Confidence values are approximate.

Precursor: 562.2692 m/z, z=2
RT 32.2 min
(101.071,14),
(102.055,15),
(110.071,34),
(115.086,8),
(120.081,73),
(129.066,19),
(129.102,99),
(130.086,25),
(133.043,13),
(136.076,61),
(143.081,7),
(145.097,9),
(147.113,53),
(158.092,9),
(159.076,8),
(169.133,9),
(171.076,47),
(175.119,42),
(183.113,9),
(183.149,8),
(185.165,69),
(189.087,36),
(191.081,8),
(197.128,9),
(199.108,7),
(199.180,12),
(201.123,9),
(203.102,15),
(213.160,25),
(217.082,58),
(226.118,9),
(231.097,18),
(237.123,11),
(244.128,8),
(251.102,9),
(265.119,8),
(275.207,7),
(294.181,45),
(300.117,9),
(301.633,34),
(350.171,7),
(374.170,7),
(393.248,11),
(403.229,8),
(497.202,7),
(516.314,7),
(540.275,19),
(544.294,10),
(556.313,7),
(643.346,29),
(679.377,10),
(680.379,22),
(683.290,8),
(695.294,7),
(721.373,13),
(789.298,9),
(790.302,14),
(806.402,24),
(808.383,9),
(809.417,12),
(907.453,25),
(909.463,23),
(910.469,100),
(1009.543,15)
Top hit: TDTYSYVFK
P(correct): 99%
Mods: none | Intensity explained: 41% | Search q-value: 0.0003 | Precursor neutral mass: 1122.524 Da
Annotated peaks:
120.08 Imm-F
129.10 y1-H2O
130.09 y1-NH3
136.08 Imm-Y
147.11 y1
189.09 a2
217.08 b2
294.18 y2
300.12 b3-H2O
350.17 int SYV
393.25 y3
556.31 y4
643.35 y5
806.40 y6
907.45 y7

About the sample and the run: Sample from Xenopus laevis. The sample: material: calvaria bone (frontoparietal); time: stage NF60 (metamorphic tadpole). Digestion was done with trypsin. The peptide ions were fragmented by HCD; the mass spectrometer was Q Exactive HF-X.